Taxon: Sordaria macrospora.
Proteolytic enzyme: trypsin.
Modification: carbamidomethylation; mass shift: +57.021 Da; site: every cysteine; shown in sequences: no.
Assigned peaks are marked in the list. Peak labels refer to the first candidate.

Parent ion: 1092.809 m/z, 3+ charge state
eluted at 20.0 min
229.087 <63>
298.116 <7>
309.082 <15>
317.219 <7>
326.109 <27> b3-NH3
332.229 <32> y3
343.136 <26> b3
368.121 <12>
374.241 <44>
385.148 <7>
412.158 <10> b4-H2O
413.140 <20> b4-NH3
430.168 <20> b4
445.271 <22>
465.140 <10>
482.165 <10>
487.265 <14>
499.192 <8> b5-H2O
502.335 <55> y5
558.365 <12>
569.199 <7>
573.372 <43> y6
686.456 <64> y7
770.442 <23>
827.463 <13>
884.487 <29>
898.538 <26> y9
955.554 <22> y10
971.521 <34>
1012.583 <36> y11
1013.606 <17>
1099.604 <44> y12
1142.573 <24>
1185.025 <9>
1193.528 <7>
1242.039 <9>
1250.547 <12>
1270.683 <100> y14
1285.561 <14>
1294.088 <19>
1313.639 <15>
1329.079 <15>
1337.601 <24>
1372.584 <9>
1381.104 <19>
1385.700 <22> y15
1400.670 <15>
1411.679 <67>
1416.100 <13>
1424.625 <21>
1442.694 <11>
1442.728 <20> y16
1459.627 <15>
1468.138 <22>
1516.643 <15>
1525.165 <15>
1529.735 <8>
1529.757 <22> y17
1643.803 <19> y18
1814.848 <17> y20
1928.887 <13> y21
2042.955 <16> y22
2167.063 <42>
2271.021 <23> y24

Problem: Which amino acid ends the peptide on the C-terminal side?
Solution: Residue: lysine (K).

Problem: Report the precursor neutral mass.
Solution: That works out to 3275.405 Da: (m/z − 1.00728) × 3.

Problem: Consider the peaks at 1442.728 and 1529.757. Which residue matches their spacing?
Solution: For a gap of 87.029, the match is serine (S), with residue mass 87.032.

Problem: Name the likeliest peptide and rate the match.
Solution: {"NNNSSSSSNNNNNNGNNSGN[Deamidated]GNSGGPDLAGLGKK": "95%"}

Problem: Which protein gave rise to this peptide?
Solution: Uncharacterized protein (SMACR_00823, A0A8S9A2A6), residues 354 to 387.